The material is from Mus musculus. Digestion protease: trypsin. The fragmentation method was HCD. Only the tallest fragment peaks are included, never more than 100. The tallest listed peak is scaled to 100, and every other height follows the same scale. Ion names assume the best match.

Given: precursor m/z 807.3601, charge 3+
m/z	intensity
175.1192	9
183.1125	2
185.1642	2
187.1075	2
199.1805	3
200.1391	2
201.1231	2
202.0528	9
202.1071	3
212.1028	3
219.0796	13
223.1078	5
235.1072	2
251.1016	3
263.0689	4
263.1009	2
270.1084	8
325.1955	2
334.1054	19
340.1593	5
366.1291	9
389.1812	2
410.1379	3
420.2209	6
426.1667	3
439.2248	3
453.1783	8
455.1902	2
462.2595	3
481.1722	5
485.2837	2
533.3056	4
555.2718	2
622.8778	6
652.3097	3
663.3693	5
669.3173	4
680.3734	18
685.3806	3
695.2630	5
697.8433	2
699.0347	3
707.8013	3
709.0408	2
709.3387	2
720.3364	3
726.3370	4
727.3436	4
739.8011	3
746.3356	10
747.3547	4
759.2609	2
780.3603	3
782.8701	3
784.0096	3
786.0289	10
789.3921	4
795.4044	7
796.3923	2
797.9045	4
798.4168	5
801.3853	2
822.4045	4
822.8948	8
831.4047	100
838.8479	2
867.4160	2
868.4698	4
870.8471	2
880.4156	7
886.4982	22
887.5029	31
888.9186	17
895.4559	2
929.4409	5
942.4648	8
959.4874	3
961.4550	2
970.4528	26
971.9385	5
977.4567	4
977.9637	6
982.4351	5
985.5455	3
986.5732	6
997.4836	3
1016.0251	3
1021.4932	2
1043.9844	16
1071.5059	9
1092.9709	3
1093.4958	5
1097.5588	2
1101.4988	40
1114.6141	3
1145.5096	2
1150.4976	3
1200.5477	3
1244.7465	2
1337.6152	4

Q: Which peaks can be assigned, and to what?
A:
y1 +R 175.1192
y4 +SGT 420.2209
y5 +I 533.3056
y6 +F 680.3734
y7 +D 795.4044
y8 +F 942.4648
y9 +E 1071.5059
y10 +E 1200.5477
y11 +H 1337.6152
y11 2+ 669.3173
y12 2+ +R 747.3547
y13 2+ +A 782.8701
y14 2+ +P 831.4047
y15 2+ +D 888.9186
y16 2+ +Y 970.4528
y17 2+ +F 1043.9844
y18 2+ +D 1101.4988
b2 +AM(ox) 219.0796
b3 +D 334.1054
b4 +F 481.1722
b6 +YD 759.2609
b12 2+ 739.8011
b14 2+ +FD 870.8471
y14-H2O 2+ 822.4045
y14-NH3 2+ 822.8948
y15-NH3 2+ 880.4156
y16-H2O 2+ 961.4550
y18-NH3 2+ 1092.9709
b3-CH4SO 270.1084
b6-CH4SO 695.2630
a4 453.1783
prec-CH4SO 3+ 786.0289
internal IS-H2O 183.1125
internal IS 201.1231
internal DF-CO 235.1072
internal M(ox)D 263.0689
internal DF 263.1009
internal PAR 325.1955
internal M(ox)DF 410.1379
internal DFY 426.1667
internal PARH 462.2595

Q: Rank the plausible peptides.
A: AM(ox)DFYDPARHEEFDFISGTR (0.99)